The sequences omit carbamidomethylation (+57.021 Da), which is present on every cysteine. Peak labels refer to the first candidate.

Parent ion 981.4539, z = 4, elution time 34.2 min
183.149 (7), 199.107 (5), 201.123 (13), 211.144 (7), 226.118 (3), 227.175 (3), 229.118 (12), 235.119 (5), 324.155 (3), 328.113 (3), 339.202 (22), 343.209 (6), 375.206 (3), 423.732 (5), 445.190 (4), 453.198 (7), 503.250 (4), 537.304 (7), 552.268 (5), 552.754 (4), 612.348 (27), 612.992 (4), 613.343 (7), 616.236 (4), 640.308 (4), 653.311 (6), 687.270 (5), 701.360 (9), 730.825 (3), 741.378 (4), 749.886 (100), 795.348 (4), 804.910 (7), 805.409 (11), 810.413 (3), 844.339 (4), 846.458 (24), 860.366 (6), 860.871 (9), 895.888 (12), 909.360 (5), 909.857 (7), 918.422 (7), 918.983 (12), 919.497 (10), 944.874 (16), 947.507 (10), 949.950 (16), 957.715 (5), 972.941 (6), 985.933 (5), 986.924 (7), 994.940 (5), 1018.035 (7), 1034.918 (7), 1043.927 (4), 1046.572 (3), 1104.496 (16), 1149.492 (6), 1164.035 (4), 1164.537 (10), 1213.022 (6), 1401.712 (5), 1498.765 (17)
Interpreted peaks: {"343.209": "y3", "612.348": "y6", "375.206": "y7++", "846.458": "y8", "423.732": "y8++", "947.507": "y9", "1046.572": "y10", "1401.712": "y13", "701.360": "y13++", "1498.765": "y14", "749.886": "y14++", "918.983": "y17++", "612.992": "y17+++", "1018.035": "y19++", "909.360": "b16++", "944.874": "b17++", "1043.927": "b19++", "1213.022": "b22++", "1104.496": "b30+++", "741.378": "y14-NH3++", "804.910": "y15-H2O++", "805.409": "y15-NH3++", "918.422": "b8-H3PO4", "552.754": "b9-H3PO4++", "860.366": "b16-H3PO4++", "895.888": "b17-H3PO4++", "994.940": "b19-H3PO4++", "1034.918": "b19-H2O++", "1164.035": "b22-H3PO4++", "183.149": "internal PL-CO", "199.107": "internal PT", "201.123": "internal VT", "211.144": "internal PL", "226.118": "internal PQ", "229.118": "internal EV", "235.119": "internal PH", "324.155": "internal PPE", "339.202": "internal PLQ", "453.198": "internal PPEE", "537.304": "internal PTPLQ", "552.268": "internal PPEEV", "653.311": "internal PPEEVT", "860.871": "b16-H3PO4++ isotope", "909.857": "b16++ isotope", "1164.537": "b22-H3PO4++ isotope"}
Hits:
#1 SNPQHRES[Phospho]WPGMGSGEAPTPLQPPEEVTPHPATPAR	possible, 50%
#2 S[Phospho]NPQHRESWPGMGSGEAPTPLQPPEEVTPHPATPAR	unlikely, 30%
Neutral mass: 3921.786 Da

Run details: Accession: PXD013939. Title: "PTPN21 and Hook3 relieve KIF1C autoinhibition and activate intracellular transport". Taxon: Homo sapiens. Experimental condition: material: purified recombinant KIF1C-GFP; treatment: none (KIF1C alone); salt: 500 mM NaCl. Proteolysis: trypsin. Which instrument? Orbitrap Fusion.